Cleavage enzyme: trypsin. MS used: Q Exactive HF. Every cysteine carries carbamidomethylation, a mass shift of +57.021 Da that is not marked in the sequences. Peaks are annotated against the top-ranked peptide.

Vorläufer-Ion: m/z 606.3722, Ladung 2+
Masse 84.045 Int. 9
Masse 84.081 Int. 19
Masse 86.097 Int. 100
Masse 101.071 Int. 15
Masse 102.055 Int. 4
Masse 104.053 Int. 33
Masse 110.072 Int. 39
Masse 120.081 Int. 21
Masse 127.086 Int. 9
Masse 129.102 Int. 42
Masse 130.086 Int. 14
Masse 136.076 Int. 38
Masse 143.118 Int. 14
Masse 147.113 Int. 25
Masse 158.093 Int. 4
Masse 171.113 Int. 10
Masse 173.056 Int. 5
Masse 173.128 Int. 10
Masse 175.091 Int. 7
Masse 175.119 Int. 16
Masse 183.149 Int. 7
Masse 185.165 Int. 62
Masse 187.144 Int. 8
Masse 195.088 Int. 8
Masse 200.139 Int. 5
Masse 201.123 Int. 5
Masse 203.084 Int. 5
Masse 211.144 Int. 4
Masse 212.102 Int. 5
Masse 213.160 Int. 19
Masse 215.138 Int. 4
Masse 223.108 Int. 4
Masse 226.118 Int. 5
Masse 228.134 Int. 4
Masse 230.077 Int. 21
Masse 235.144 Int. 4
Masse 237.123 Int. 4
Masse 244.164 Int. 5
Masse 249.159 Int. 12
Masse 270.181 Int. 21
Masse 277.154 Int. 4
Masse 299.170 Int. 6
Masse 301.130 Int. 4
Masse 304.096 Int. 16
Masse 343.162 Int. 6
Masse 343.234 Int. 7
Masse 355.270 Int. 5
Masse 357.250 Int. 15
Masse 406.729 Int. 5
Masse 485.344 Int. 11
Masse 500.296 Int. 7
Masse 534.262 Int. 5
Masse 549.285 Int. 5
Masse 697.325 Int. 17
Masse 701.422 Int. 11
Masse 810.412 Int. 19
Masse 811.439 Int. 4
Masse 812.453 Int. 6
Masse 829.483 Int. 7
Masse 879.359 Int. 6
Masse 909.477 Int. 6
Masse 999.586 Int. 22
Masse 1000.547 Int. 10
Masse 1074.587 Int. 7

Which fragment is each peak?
[(147.113, "y1+"), (357.250, "y3+"), (485.344, "y4+"), (701.422, "y6+"), (829.483, "y7+"), (999.586, "y9+"), (500.296, "y9++"), (213.160, "b2+"), (270.181, "b3+"), (129.102, "y1-H2O+"), (130.086, "y1-NH3+"), (812.453, "y7-NH3+"), (406.729, "y7-NH3++"), (185.165, "a2+"), (299.170, "internal-GLQ"), (84.045, "imm. Q-NH3"), (84.081, "imm. K-NH3"), (86.097, "imm. L/I"), (101.071, "imm. Q")]

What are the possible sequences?
IVGLQTDKPLK - high

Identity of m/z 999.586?
The annotation at m/z 999.586 is y9+, which stands for the last 9 residues (GLQTDKPLK), charge 1+.

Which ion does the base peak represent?
The ion at m/z 86.097 is imm. L/I, corresponding to the immonium ion of leucine or isoleucine.